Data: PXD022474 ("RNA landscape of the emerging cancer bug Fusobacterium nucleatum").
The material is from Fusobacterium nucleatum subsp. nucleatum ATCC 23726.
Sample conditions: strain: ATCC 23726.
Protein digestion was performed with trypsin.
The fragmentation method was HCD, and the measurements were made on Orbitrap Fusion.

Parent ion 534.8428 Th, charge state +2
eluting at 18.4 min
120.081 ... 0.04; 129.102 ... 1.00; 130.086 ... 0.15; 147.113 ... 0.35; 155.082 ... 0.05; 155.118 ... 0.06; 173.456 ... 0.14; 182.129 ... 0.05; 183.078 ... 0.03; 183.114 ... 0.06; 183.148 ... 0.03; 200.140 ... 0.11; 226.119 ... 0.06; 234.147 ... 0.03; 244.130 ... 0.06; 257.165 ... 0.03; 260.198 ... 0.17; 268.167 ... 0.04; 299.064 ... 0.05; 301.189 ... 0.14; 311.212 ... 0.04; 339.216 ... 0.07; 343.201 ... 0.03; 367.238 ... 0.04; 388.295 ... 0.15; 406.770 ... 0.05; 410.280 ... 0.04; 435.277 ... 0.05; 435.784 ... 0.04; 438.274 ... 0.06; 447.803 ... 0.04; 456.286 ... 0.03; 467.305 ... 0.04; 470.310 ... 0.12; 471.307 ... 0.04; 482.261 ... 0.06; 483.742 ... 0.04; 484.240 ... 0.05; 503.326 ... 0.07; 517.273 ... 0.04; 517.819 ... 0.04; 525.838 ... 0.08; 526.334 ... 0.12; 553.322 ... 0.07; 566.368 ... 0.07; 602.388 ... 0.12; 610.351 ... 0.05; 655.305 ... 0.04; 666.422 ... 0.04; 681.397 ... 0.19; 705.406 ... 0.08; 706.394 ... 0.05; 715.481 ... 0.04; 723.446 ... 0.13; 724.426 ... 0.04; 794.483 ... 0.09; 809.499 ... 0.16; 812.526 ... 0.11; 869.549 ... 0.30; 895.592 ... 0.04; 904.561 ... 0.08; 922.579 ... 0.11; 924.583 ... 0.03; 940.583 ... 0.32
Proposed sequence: KAGPIVDKIK, near certain, 99%
PTMs: none
Elemental formula: C49H89N13O13
Mass error: +0.7 ppm
Bonds covered: 9 of 9
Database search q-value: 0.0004
Source protein: Metallo-beta-lactamase domain protein (HMPREF0397_1186, D5RDA1)
Position in protein: 216-225
Species: Fusobacterium nucleatum
Neutral mass: 1067.671 Da
Residues whose order the peaks leave open: none
Labelled peaks:
147.11 y1
260.20 y2
388.30 y3
503.33 y4
602.39 y5
715.48 y6
812.53 y7
406.77 y7^2
869.55 y8
435.28 y8^2
940.58 y9
200.14 b2
257.17 b3
467.31 b5
566.37 b6
681.40 b7
809.50 b8
922.58 b9
129.10 y1-H2O
130.09 y1-NH3
182.13 b2-H2O
183.11 b2-NH3
904.56 b9-H2O
525.84 precursor-H2O^2
526.33 precursor-NH3^2
155.08 GP internal
226.12 AGP internal
244.13 DK internal
268.17 GPI internal
343.20 VDK internal
367.24 GPIV internal
456.29 IVDK internal
666.42 PIVDKI internal